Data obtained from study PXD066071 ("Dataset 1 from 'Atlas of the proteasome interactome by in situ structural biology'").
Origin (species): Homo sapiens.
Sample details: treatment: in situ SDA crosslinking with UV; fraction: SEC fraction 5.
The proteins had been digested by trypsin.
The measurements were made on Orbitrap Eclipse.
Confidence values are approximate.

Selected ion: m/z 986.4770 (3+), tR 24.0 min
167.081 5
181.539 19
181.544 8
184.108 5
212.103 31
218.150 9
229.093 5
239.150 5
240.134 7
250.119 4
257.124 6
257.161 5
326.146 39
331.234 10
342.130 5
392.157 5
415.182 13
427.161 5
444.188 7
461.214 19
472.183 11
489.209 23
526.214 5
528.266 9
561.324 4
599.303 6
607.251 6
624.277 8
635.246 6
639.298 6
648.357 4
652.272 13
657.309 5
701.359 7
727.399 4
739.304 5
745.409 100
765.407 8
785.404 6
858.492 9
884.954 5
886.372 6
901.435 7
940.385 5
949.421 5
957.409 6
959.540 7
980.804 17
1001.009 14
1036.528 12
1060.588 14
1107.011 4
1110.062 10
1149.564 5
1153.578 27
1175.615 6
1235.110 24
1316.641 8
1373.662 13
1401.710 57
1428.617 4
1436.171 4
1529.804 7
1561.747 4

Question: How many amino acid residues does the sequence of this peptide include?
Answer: Length: 26 residues.

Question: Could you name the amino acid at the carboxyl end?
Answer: Residue: lysine (K).

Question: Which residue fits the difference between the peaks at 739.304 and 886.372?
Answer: The peaks are 147.068 apart, matching phenylalanine (F) with residue mass 147.068.

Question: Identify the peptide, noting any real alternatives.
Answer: PNNYYSFASQQQKPEDTTIPSTELAK (prob. 99%)

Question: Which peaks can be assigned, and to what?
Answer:
| m/z | ion |
|---|---|
| 184.108 | a2 |
| 212.103 | b2 |
| 218.150 | y2 |
| 229.093 | internal NN |
| 257.124 | internal QQ |
| 257.161 | internal QK |
| 326.146 | b3 |
| 331.234 | y3 |
| 342.130 | internal PED |
| 392.157 | internal NNY |
| 415.182 | internal PSTE |
| 461.214 | a4 |
| 472.183 | b4-NH3 |
| 489.209 | b4 |
| 528.266 | internal PSTEL |
| 561.324 | y5 |
| 599.303 | internal PSTELA |
| 624.277 | a5 |
| 635.246 | b5-NH3 |
| 648.357 | y6 |
| 652.272 | b5 |
| 657.309 | internal PEDTTI |
| 701.359 | y13(2+) |
| 727.399 | y7-H2O |
| 739.304 | b6 |
| 745.409 | y7 |
| 765.407 | y14(2+) |
| 858.492 | y8 |
| 884.954 | y16-NH3(2+) |
| 886.372 | b7 |
| 940.385 | b8-NH3 |
| 949.421 | b16(2+) |
| 957.409 | b8 |
| 959.540 | y9 |
| 980.804 | parent-NH3(3+) |
| 1001.009 | y18(2+) |
| 1036.528 | y19(2+) |
| 1060.588 | y10 |
| 1107.011 | b19(2+) |
| 1110.062 | y20(2+) |
| 1153.578 | y21(2+) |
| 1175.615 | y11 |
| 1235.110 | y22(2+) |
| 1316.641 | y23(2+) |
| 1373.662 | y24(2+) |
| 1401.710 | y13 |
| 1428.617 | b12 |
| 1529.804 | y14 |

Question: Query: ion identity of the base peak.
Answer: At m/z 745.409 the ion is y7, which denotes the last 7 residues (PSTELAK), charge 1+.

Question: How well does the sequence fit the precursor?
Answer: The calculated m/z is 986.4770, so the error is 0.0 ppm.

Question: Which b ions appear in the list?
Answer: b2, b3, b4, b5, b6, b7, b8, b12, b16 and b19.